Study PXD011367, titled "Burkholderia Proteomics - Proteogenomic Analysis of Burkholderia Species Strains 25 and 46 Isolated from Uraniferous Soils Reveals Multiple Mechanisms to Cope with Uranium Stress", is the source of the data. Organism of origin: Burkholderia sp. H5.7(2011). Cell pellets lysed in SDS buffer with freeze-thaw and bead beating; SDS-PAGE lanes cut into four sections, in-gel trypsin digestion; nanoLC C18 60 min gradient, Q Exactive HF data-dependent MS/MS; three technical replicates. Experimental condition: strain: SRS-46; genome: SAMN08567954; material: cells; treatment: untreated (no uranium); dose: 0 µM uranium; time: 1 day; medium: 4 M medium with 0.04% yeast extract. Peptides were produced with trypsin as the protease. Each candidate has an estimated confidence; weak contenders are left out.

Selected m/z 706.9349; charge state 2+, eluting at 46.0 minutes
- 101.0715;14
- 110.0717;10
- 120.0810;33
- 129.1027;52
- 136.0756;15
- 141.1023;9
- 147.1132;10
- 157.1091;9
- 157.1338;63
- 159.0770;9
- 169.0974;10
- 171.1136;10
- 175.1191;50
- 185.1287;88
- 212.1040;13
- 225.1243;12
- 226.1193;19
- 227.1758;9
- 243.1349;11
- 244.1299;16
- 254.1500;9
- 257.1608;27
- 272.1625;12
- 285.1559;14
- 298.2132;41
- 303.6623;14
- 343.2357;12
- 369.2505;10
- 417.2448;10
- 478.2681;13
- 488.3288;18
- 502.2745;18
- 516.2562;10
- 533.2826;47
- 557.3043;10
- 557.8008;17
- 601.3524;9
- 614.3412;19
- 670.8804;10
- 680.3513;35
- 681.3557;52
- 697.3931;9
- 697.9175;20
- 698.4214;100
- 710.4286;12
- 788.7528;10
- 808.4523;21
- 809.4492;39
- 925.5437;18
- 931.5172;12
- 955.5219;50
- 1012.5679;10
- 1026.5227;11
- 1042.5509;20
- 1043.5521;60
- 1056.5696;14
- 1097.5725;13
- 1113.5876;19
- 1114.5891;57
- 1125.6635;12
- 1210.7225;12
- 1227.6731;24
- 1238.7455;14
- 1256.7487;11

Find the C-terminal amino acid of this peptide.
Arginine (R).

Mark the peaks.
175.1191: y1, 931.5172: y9, 1256.7487: y12, 925.5437: b9, 1012.5679: b10, 1125.6635: b11, 1238.7455: b12, 157.1091: y1-H2O, 697.9175: p-H2O^2+, 698.4214: p-NH3^2+

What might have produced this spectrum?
{"RLLVGSVAESLLR": "firm"}
Likely also present: ALLASFKFPFRN (2+, m/z 705.90): 185.1287: b2, 298.2132: b3, 369.2505: b4, 533.2826: y4, 680.3513: y5, 1042.5509: y8, 1113.5876: y9